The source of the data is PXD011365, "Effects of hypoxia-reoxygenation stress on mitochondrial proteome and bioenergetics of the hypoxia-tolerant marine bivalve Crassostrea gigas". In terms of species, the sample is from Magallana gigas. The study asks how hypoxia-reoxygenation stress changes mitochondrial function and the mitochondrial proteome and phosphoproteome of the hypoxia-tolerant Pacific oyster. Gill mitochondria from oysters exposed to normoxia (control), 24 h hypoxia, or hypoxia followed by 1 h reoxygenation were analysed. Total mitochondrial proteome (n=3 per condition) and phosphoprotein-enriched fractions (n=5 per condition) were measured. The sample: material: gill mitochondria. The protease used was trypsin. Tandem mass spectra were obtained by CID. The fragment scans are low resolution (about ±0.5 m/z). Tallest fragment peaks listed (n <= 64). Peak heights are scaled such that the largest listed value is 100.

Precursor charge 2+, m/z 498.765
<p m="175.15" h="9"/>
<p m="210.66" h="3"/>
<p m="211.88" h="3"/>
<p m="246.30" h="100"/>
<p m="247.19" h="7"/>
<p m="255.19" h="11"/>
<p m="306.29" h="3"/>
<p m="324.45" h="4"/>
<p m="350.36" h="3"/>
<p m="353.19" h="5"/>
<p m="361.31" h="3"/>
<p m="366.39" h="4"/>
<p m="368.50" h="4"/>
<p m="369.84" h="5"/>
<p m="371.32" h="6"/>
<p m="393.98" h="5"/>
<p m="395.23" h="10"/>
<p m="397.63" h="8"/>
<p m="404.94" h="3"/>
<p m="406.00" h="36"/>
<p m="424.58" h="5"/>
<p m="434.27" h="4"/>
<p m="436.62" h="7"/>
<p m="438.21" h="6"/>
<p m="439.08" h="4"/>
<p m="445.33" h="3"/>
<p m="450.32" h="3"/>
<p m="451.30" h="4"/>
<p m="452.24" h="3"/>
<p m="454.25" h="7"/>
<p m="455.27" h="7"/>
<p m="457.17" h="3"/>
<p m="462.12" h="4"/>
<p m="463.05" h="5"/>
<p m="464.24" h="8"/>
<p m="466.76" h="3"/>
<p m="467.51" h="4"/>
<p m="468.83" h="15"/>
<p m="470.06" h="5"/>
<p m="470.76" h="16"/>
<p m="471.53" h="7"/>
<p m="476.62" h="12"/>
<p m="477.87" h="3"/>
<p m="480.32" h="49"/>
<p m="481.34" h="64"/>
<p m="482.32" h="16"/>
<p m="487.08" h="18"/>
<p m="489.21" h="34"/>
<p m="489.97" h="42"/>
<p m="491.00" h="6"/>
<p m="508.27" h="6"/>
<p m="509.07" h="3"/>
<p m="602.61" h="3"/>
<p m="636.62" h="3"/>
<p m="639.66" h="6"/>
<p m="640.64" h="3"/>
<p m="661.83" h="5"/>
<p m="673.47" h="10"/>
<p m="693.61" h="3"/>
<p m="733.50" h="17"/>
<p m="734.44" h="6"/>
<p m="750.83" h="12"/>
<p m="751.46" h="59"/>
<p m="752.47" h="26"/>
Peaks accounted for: 175.15 [y1 +R], 246.30 [y2 +A], 361.31 [y3 +D], 489.21 [y4 +K], 673.47 [y6 +AL], 406.00 [y7^2 +H], 395.23 [b4], 508.27 [b5 +L], 751.46 [b7 +KD], 733.50 [b7-H2O], 489.97 [precursor-H2O^2], 752.47 [b7+i]
Ranking:
- GEHALKDAR	98%
Formula: C41H69N15O14
Explained intensity: 46%
Bond coverage: 7 of 8
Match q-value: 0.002
Observed mass: 995.515 Da
Stretches of unproven order: G1-E2